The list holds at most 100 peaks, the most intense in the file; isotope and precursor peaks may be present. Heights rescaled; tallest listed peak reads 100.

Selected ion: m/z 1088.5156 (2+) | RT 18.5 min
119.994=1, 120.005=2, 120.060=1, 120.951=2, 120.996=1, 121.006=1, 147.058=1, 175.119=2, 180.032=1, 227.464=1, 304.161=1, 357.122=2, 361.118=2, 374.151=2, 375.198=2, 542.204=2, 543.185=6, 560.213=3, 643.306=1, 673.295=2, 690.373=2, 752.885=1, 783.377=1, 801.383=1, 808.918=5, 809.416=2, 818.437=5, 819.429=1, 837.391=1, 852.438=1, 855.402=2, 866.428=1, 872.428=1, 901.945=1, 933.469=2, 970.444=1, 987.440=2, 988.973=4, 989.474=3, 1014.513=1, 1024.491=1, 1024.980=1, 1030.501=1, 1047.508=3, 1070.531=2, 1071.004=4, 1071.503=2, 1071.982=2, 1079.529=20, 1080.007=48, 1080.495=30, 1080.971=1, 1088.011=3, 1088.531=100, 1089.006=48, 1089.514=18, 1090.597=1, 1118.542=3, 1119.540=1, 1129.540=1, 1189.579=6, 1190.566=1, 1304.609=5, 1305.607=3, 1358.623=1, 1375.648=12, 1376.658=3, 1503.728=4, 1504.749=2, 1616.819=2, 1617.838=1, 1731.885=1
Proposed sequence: QAC(+71.04)ADLKADAANDQTTLAER, 0.90
Modifications: propionamide on C3 | Precursor mass error: -2.7 ppm | Intensity explained: 42% | Backbone bonds with an ion: 17 of 19 | Protein: SSS sodium solute transporter superfamily (Amuc_0970, B2UQR7) | Residues: 498-517 | Neutral mass: 2175.017 Da | Order taken from the database: T15-L17
Fragment annotation: 175.119 (y1), 304.161 (y2), 357.122 (b3-NH3), 361.118 (int. C(+71.04)AD), 374.151 (b3), 375.198 (y3), 542.204 (b5-H2O), 543.185 (b5-NH3), 560.213 (b5), 673.295 (b6), 690.373 (y6), 783.377 (b7-H2O), 801.383 (b7), 808.918 (y15(2+)), 809.416 (y15(2+) M+1), 818.437 (y7), 855.402 (b8-NH3), 866.428 (y16(2+)), 872.428 (b8), 901.945 (y17(2+)), 933.469 (y8), 970.444 (b9-NH3), 987.440 (b9), 988.973 (y18(2+)), 989.474 (y18(2+) M+1), 1024.491 (y19(2+)), 1047.508 (y9), 1079.529 (parent-H2O(2+)), 1080.007 (parent-NH3(2+)), 1118.542 (y10), 1119.540 (y10 M+1), 1129.540 (b11), 1189.579 (y11), 1304.609 (y12), 1305.607 (y12 M+1), 1375.648 (y13), 1376.658 (y13 M+1), 1503.728 (y14), 1616.819 (y15)

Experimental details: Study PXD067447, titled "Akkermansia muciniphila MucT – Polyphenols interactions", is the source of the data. The biological source of the sample is Akkermansia muciniphila ATCC BAA-835. Experimental condition: strain: MucT (ATCC BAA-835); material: cells; medium: basal medium; treatment: vehicle control; time: 12 h. Proteolysis: trypsin. Data were collected with HCD fragmentation on Orbitrap Exploris 480.